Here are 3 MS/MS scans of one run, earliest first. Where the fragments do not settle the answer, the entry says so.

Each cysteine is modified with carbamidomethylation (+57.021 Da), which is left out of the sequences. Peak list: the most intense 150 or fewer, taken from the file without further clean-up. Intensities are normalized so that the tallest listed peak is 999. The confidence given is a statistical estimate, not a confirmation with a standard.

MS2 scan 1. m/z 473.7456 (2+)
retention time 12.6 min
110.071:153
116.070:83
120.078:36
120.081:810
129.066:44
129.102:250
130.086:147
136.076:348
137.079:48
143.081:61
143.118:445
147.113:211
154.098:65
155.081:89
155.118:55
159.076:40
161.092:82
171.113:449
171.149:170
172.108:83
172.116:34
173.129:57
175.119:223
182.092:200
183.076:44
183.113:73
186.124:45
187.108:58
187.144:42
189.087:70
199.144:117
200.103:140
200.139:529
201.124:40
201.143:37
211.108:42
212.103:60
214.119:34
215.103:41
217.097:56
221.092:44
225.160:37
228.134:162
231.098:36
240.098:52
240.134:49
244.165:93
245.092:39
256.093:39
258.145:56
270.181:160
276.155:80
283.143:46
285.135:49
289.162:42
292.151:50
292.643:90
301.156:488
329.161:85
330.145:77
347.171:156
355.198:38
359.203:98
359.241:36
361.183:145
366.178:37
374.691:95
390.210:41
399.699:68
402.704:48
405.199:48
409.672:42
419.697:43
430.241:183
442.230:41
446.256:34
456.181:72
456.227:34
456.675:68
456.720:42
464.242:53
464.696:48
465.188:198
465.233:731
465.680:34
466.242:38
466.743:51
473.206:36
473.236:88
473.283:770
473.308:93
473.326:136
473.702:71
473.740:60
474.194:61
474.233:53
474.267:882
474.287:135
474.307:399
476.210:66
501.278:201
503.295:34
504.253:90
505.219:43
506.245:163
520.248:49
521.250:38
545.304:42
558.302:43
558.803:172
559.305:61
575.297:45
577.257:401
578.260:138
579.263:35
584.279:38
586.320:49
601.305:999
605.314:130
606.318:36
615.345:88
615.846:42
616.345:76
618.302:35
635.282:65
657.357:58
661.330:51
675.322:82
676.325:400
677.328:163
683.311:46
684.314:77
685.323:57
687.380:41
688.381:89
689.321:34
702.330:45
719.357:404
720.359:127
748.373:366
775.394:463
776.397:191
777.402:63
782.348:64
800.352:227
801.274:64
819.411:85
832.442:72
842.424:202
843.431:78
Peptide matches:
* NLNVTEEK	confident, 98%
Modified residues: none
Order not shown by the fragments: none
Annotation:
  129.102 y(1)-H2O
  130.086 y(1)-NH3
  147.113 y(1)
  200.139 a(2)
  201.143 a(2)+i
  211.108 b(2)-NH3
  228.134 b(2)
  258.145 y(2)-H2O
  276.155 y(2)
  405.199 y(3)
  465.233 precursor-NH3^2
  506.245 y(4)
  605.314 y(5)
  606.318 y(5)+i
  702.330 y(6)-NH3
  719.357 y(6)
  720.359 y(6)+i
  832.442 y(7)

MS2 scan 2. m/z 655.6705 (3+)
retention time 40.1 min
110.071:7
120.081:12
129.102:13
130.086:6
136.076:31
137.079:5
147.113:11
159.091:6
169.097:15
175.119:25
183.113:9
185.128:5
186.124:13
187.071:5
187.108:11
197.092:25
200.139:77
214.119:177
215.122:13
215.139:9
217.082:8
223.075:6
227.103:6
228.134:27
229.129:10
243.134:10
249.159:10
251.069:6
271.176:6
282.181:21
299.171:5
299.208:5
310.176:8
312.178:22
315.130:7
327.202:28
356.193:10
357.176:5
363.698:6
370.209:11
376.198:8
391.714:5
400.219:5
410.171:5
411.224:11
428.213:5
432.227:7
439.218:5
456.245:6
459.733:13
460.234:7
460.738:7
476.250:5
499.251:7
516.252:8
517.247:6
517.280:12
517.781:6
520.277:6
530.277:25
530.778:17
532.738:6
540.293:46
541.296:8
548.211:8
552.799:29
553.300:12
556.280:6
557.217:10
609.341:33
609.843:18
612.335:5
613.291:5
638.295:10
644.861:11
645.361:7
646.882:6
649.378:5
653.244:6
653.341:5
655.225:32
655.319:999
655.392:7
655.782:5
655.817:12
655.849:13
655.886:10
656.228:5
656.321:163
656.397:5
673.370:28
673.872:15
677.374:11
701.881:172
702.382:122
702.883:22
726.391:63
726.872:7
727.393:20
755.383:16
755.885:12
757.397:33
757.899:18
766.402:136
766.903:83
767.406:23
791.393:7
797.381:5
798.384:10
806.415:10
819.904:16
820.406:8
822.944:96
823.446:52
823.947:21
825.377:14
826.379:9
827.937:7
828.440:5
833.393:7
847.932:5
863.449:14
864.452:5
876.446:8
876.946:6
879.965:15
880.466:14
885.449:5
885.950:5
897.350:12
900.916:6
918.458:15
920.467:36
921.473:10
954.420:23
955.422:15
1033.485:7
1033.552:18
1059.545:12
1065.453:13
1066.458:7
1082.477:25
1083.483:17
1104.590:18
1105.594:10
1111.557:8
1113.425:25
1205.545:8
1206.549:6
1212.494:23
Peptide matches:
* VNIEGGAIALGHP(+15.99)LGASGCR	unlikely, 35%
Annotation:
  110.071 H immonium
  175.119 y(1)
  186.124 a(2)
  197.092 b(2)-NH3
  214.119 b(2)
  215.122 b(2)+i
  299.208 a(3)
  310.176 b(3)-NH3
  327.202 b(3)
  439.218 b(4)-NH3
  456.245 b(4)
  726.872 y(15)^2
  755.383 y(16)^2
  755.885 y(16)^2+i
  819.904 y(17)^2
  820.406 y(17)^2+i
  833.393 y(8)
  876.446 y(18)^2
  876.946 y(18)^2+i

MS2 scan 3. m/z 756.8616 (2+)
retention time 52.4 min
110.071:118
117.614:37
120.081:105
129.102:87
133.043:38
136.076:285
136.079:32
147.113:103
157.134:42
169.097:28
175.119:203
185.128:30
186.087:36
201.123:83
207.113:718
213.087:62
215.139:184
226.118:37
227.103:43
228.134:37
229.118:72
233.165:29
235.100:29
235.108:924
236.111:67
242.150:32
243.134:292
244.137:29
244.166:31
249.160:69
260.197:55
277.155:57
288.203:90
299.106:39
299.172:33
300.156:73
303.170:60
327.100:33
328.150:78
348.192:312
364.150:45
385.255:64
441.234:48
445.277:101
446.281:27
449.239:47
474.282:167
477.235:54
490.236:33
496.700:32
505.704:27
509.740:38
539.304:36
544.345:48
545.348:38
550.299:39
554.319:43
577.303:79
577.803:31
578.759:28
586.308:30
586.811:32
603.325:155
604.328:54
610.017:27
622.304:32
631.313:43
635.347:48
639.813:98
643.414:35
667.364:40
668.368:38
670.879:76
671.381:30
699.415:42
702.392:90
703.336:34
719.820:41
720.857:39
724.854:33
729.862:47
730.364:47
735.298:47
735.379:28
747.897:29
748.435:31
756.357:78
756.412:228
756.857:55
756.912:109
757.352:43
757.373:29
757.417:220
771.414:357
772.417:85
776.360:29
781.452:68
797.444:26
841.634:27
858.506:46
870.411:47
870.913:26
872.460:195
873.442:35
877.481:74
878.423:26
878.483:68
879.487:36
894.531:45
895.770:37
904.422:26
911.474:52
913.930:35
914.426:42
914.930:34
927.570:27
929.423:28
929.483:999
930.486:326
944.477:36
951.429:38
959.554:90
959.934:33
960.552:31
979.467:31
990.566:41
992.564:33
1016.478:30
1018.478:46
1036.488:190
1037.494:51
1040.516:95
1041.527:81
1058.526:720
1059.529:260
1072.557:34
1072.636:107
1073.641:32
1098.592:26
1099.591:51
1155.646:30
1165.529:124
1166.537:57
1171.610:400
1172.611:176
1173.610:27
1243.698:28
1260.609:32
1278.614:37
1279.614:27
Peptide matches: unidentified

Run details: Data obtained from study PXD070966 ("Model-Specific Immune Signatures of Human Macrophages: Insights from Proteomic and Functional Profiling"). organism=Homo sapiens. The study compares the proteomes of primary human blood monocyte-derived macrophages with the macrophage-like cell line models THP-1 and BLaER1. Cells were left untreated or stimulated with IFN-gamma or IL-4 for 6, 24 or 48 hours and analysed by label-free proteomics alongside metabolic assays. These runs are primary macrophages from one donor, IFN-gamma-stimulated or untreated at 48 hours. Cells lysed in RIPA buffer with protease and phosphatase inhibitors; 25 µg protein digested with the iST kit (trypsin, 2 h) on a PreON robot; label-free LC-MS/MS on an Orbitrap Exploris 480. Sample conditions: material: PBMC-derived macrophages; treatment: IFN-gamma; dose: 10 ng/mL; time: 48 h; medium: RPMI-1640 with 5% human serum and M-CSF. Cleaved with trypsin. Fragment spectra were generated by HCD and measured on Orbitrap Exploris 480.